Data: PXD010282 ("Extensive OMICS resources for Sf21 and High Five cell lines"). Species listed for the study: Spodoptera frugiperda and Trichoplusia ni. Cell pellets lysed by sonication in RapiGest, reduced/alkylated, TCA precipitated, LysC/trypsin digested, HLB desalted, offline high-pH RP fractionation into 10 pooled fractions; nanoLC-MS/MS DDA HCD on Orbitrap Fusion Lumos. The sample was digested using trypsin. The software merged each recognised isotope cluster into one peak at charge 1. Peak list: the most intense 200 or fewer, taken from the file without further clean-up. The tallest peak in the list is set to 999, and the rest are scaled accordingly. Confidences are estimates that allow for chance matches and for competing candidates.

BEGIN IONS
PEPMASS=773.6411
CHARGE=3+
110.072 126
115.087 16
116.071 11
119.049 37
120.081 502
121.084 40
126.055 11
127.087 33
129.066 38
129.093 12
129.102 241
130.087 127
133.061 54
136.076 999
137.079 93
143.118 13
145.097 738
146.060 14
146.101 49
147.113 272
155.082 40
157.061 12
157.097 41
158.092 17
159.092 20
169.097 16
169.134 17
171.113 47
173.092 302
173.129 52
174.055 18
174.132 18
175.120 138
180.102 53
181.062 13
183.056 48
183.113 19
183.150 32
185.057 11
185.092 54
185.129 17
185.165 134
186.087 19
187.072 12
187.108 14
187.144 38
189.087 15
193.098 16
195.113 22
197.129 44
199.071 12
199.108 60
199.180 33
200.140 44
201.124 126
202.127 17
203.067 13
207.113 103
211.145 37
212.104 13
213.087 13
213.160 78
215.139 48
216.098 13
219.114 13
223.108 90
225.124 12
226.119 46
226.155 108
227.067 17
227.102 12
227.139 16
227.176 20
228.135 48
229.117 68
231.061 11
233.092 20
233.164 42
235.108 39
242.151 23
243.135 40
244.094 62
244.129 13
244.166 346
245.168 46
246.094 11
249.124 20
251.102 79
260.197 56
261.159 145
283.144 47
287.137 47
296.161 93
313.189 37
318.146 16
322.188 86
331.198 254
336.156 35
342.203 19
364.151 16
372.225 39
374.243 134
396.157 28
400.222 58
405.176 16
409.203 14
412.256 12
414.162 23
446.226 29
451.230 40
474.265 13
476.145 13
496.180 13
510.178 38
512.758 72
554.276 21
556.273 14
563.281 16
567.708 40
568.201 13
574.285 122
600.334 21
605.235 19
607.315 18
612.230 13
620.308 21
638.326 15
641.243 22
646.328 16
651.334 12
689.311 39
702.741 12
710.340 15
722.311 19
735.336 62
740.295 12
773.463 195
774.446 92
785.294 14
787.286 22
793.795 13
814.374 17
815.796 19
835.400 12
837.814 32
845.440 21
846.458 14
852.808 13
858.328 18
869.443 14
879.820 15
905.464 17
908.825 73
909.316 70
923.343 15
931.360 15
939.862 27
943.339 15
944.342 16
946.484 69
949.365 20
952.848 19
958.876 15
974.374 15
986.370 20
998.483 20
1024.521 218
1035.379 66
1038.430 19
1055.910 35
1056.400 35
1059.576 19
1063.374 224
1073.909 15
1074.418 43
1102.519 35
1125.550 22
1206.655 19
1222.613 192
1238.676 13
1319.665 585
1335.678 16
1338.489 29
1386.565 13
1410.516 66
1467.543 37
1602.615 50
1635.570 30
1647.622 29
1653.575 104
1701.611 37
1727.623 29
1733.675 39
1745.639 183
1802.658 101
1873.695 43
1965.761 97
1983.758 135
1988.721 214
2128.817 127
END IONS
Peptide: TAYSYFYEAFEGYDGADSPK with a calcium ion in place of two protons (+37.947 Da); the site is not settled 90%
Fragment annotation: 120.081 is imm(F); 121.084 is imm(F) 13C; 129.066 is internal GA; 129.102 is y1-H2O; 130.087 is y1-NH3; 136.076 is imm(Y); 137.079 is imm(Y) 13C; 145.097 is a2; 146.101 is a2 13C; 147.113 is y1; 155.082 is b2-H2O; 157.097 is y3-H2O²⁺; 173.092 is b2; 185.057 is internal DS-H2O; 185.092 is internal SP; 187.072 is internal EG; 203.067 is internal DS; 207.113 is internal AY-CO; 219.114 is internal AF; 223.108 is internal YS-CO; 226.155 is y2-H2O; 227.139 is y2-NH3; 233.092 is internal YS-H2O; 235.108 is internal AY; 244.094 is internal DGA; 244.166 is y2; 245.168 is y2 13C; 251.102 is internal YS; 313.189 is y3-H2O; 318.146 is b3-H2O; 331.198 is y3; 336.156 is b3; 405.176 is b4-H2O; 446.226 is y4; 556.273 is y6-H2O; 574.285 is y6; 689.311 is y7; 785.294 is y14-NH3²⁺; 858.328 is y15-H2O²⁺; 939.862 is y16-H2O²⁺; 1035.379 is a8; 1038.430 is y10; 1063.374 is b8; 1073.909 is y18²⁺; 1410.516 is b11; 1467.543 is b12; 1727.623 is b14-H2O; 1733.675 is y15; 1745.639 is b14; 1802.658 is b15; 1873.695 is b16; 1965.761 is y17-H2O; 1983.758 is y17; 1988.721 is b17; 2128.817 is y18-H2O